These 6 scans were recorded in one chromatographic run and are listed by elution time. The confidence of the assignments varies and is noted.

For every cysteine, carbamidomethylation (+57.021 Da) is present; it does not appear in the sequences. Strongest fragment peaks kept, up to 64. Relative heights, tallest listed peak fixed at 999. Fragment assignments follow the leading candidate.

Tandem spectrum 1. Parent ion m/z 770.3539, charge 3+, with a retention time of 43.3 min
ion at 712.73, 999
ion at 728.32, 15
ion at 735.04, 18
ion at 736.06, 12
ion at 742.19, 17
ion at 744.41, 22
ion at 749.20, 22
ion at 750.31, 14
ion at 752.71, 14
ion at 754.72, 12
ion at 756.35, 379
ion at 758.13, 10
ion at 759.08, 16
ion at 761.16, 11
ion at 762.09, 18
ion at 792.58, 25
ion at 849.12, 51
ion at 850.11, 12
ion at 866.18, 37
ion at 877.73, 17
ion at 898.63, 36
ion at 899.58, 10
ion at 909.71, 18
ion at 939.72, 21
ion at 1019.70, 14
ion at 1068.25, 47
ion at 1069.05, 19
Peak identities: 712.73 is y18^3+; 866.18 is y15^2+; 939.72 is y16^2+; 1068.25 is y18^2+
Likeliest peptide: [+43.0058]-MPCFPIESKEEEDKAEQAK
Confidence: outside chance, 35%
Alternatives: other [favoured, 65%]

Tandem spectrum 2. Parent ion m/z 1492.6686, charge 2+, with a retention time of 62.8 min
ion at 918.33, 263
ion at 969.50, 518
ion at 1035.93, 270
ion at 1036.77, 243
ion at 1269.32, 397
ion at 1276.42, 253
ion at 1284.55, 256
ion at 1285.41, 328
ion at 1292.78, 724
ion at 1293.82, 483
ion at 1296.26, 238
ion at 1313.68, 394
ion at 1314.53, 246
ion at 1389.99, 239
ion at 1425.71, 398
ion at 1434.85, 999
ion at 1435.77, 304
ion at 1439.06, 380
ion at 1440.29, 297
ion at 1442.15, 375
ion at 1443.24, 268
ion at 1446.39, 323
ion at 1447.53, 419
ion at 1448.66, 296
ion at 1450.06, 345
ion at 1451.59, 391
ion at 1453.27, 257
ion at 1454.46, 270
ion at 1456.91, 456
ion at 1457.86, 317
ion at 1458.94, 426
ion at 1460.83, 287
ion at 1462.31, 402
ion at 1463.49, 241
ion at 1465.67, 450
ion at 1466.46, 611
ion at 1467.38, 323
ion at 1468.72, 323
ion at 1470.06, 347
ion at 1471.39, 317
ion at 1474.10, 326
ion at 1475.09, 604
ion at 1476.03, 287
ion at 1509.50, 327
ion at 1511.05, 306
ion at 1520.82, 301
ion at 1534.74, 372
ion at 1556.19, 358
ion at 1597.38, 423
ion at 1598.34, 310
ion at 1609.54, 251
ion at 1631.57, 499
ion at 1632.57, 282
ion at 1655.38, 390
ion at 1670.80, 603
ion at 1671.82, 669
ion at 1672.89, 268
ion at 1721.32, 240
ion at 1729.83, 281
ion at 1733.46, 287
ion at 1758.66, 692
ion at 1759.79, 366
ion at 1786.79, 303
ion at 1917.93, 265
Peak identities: 969.50 is y8; 1284.55 is y21^2+; 1292.78 is y11; 1293.82 is y11 iso1; 1313.68 is b11; 1314.53 is b11 iso1; 1434.85 is y24^2+; 1511.05 is y13; 1670.80 is y14; 1671.82 is y14 iso1
Likeliest peptide: DGKDYIFEVMDCSMPLIGEHQVEDR via the M+1 peak
Confidence: probable, 85%
Alternatives: other [outside chance, 15%]
Source protein: Synapsin-2 (Syn2, Q64332)

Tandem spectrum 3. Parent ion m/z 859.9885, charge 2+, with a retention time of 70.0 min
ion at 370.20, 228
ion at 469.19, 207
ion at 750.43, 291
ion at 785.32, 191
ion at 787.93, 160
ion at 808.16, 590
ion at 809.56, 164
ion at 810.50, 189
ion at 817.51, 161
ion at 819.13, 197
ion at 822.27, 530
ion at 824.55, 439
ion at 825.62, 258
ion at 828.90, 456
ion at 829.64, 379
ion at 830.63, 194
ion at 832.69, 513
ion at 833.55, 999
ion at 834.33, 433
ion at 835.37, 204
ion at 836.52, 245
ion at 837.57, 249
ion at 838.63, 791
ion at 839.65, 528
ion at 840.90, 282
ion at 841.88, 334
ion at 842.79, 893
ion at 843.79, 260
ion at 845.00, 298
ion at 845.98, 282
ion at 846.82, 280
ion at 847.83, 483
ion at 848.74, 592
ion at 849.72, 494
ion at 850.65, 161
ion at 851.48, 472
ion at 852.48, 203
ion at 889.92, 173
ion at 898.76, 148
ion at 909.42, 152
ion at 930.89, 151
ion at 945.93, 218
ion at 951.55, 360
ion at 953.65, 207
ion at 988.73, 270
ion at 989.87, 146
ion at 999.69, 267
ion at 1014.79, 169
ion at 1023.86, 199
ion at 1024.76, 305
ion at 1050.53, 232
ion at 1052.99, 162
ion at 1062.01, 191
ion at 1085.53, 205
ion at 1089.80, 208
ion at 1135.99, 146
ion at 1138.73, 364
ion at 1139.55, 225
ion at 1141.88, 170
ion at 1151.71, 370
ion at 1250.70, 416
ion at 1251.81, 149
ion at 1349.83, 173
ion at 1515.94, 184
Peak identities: 370.20 is b3; 469.19 is b4; 750.43 is b7-H2O; 838.63 is y7; 839.65 is y7 iso1; 951.55 is y8; 1050.53 is y9; 1151.71 is y10; 1250.70 is y11; 1251.81 is y11 iso1; 1349.83 is y12; 1515.94 is b13
Likeliest peptide: [+43.0058]-VQVVVTVLDYDKIGK
Confidence: outside chance, 30%
Alternatives: [+43.0058]-VQVVVTVLDYDKLGK [outside chance, 15%]; other [uncertain, 55%]

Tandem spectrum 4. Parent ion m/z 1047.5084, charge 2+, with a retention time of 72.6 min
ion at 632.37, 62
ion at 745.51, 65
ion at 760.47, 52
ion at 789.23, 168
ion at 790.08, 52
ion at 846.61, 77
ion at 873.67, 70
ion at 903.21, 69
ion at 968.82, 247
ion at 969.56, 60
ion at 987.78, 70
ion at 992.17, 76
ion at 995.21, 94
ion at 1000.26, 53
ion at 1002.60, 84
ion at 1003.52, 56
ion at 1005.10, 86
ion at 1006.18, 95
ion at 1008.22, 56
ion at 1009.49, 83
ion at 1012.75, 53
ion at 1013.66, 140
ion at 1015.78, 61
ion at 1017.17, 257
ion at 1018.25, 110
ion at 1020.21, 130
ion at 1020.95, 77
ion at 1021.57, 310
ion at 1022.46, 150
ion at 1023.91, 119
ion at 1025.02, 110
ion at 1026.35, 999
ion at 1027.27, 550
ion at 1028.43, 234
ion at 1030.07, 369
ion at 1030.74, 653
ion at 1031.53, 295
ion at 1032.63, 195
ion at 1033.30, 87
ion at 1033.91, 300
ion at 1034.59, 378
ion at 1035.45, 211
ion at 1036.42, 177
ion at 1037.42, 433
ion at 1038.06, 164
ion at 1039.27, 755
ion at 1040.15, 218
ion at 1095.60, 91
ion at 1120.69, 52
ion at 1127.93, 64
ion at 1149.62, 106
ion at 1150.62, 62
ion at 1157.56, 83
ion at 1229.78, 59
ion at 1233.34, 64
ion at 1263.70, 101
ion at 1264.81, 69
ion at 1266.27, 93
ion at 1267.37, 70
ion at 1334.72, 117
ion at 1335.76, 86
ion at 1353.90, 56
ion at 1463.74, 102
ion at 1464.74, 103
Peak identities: 632.37 is y5; 745.51 is y6; 760.47 is b6; 789.23 is y13^2+; 846.61 is y14^2+; 873.67 is y7; 903.21 is y15^2+; 968.82 is y16^2+; 1002.60 is y8; 1003.52 is y8 iso1; 1149.62 is y9; 1150.62 is y9 iso1; 1263.70 is y10; 1264.81 is y10 iso1; 1334.72 is y11; 1335.76 is y11 iso1; 1463.74 is y12; 1464.74 is y12 iso1
Likeliest peptide: [+43.0058]-DMIDLEANFEKIENELK
Confidence: favoured, 80%
Alternatives: other [outside chance, 20%]

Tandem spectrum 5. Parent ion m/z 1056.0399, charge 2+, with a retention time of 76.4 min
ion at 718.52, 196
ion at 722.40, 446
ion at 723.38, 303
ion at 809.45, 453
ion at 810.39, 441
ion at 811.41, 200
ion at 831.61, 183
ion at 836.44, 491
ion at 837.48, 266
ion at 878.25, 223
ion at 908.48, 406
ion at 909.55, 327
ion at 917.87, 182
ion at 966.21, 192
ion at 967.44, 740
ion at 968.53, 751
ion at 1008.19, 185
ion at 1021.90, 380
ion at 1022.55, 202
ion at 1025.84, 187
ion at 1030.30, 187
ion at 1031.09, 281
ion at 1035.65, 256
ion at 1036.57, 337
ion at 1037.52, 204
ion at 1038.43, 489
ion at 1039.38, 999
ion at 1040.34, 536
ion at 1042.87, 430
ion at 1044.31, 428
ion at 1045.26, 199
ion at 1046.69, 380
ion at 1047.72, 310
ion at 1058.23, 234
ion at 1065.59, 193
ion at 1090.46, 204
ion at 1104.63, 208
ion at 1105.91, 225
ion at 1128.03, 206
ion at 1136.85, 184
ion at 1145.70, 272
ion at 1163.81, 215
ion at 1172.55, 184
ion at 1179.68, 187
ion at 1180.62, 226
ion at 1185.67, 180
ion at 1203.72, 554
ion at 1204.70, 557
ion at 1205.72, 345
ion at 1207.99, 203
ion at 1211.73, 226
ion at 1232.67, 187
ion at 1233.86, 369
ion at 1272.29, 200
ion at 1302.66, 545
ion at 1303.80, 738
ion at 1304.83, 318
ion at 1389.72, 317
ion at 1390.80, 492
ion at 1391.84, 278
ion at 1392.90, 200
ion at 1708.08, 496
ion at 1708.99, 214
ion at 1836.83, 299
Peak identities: 718.52 is b6; 722.40 is y6; 809.45 is y7; 831.61 is b7; 908.48 is y8; 1104.63 is b10; 1179.68 is y11; 1185.67 is b11-H2O; 1203.72 is b11; 1302.66 is b12; 1389.72 is b13
Likeliest peptide: [+43.0058]-YSVLLVLTDGVVSDMAETR
Confidence: probable, 90%
Alternatives: -
Source protein: Copine-6 (Cpne6, Q9Z140)

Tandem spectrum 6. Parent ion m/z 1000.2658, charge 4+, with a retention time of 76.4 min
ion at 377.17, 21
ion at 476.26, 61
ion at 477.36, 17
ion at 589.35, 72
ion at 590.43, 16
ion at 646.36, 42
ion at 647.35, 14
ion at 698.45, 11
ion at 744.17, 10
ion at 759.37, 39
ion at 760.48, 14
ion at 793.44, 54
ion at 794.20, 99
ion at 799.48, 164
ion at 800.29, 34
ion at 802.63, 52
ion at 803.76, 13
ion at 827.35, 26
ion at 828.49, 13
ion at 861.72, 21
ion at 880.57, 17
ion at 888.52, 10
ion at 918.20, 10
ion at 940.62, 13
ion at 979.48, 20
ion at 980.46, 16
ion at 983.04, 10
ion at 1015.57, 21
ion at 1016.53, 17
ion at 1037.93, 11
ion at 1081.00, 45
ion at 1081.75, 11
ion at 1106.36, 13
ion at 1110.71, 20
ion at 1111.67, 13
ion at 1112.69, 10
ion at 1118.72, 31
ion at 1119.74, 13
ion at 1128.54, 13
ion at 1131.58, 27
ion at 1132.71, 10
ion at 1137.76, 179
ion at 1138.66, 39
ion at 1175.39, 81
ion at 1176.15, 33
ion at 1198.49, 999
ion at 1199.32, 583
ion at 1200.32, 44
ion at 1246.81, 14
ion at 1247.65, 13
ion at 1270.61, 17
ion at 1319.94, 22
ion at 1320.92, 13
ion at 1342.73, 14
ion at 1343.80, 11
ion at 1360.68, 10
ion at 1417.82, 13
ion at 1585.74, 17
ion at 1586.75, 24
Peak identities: 377.17 is b3; 476.26 is b4; 477.36 is b4 iso1; 589.35 is b5; 590.43 is b5 iso1; 646.36 is b6; 647.35 is b6 iso1; 759.37 is b7; 760.48 is b7 iso1; 799.48 is y21^3+; 802.63 is b15^2+; 1175.39 is y32^3+; 1198.49 is y21^2+; 1319.94 is y24^2+; 1586.75 is b15-NH3
Likeliest peptide: [+43.0058]-FADVLGLEEETLGSVPSPACALLLLFPLTAQHENFR
Confidence: uncertain, 40%
Alternatives: other [uncertain, 60%]

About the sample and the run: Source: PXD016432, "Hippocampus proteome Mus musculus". Taxon: Mus musculus. Digestion was done with trypsin. For these measurements the instrument was Orbitrap Fusion ETD and fragmentation was done by CID. Fragment masses are of low resolution, good to about 0.5 m/z.